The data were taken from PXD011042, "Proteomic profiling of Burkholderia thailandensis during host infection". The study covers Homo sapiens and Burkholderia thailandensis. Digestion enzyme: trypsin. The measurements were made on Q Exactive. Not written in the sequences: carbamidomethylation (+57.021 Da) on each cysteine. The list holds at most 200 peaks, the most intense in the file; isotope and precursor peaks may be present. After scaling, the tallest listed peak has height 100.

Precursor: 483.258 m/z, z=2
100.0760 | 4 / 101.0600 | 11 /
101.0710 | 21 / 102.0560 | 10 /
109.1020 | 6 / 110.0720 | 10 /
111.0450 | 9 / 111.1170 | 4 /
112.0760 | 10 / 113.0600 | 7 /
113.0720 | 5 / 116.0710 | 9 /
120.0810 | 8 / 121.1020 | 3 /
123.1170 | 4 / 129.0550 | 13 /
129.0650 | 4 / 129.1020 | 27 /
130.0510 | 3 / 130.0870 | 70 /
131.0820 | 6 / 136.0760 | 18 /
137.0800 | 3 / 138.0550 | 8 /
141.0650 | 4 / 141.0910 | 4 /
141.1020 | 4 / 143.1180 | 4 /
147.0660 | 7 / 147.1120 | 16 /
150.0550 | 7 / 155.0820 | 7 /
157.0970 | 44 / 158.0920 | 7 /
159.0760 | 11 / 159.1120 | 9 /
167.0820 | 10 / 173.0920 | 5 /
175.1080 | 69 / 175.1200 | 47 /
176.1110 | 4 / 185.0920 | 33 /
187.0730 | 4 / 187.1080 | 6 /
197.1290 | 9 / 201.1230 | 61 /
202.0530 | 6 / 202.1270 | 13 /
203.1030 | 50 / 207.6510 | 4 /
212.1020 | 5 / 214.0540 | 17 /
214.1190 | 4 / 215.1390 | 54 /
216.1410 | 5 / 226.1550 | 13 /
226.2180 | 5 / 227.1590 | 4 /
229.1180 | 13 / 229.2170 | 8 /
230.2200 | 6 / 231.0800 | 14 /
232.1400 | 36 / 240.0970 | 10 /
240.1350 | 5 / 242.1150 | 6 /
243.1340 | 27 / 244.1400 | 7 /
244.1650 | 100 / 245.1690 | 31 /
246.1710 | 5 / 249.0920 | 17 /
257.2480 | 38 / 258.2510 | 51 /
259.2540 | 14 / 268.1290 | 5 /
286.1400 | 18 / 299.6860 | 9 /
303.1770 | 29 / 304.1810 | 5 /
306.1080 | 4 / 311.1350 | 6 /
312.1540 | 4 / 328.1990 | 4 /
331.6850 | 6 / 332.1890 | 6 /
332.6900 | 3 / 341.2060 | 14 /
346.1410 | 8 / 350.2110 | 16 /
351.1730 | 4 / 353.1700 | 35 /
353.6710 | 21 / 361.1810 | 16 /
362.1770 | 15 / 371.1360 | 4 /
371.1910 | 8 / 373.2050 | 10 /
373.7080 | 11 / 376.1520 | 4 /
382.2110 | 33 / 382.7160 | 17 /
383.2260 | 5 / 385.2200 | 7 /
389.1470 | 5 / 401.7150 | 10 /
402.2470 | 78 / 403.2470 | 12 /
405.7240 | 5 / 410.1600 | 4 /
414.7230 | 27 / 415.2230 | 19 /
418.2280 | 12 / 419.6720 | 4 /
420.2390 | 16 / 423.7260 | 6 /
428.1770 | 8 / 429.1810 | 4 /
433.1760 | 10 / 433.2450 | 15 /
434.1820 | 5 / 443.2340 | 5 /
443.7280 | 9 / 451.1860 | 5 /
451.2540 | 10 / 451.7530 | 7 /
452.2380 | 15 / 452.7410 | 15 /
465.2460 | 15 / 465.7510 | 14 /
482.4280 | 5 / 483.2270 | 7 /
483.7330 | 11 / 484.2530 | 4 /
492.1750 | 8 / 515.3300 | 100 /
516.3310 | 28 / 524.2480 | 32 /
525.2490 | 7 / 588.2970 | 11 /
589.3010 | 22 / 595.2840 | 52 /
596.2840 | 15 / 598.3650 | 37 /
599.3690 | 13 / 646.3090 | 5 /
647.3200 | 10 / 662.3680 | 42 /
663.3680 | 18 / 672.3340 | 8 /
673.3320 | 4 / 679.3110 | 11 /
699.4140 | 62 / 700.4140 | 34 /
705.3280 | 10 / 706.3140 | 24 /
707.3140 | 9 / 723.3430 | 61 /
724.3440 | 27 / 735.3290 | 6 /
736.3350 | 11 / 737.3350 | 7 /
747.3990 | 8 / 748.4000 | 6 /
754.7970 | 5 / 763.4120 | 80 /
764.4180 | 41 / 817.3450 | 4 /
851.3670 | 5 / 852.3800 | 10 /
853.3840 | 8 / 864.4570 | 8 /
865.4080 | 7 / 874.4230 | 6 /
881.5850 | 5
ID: TTTM[Oxidation]IVQR
Certainty: firm, 99%
Mods: oxidation on M4
Monoisotopic mass: 964.5012 Da
Share of listed intensity explained: 35%
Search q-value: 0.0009
Neutral mass: 964.501 Da
Residues whose order the peaks leave open: none
Fragment annotation: [(175.1200, "y1"), (303.1770, "y2"), (402.2470, "y3"), (515.3300, "y4"), (662.3680, "y5"), (331.6850, "y5^2+"), (763.4120, "y6"), (382.2110, "y6^2+"), (864.4570, "y7"), (203.1030, "b2"), (451.1860, "b4"), (158.0920, "y1-17"), (385.2200, "y3-17"), (598.3650, "y5-64"), (299.6860, "y5-64^2+"), (699.4140, "y6-64"), (350.2110, "y6-64^2+"), (373.2050, "y6-18^2+"), (423.7260, "y7-18^2+"), (185.0920, "b2-18"), (286.1400, "b3-18"), (433.1760, "b4-18"), (175.1080, "a2"), (362.1770, "int TM[Oxidation]I"), (101.0710, "Imm-Q"), (176.1110, "a2 M+1"), (304.1810, "y2 M+1"), (382.7160, "y6^2+ M+1"), (403.2470, "y3 M+1"), (434.1820, "b4-18 M+1"), (516.3310, "y4 M+1"), (599.3690, "y5-64 M+1"), (663.3680, "y5 M+1"), (700.4140, "y6-64 M+1"), (764.4180, "y6 M+1")]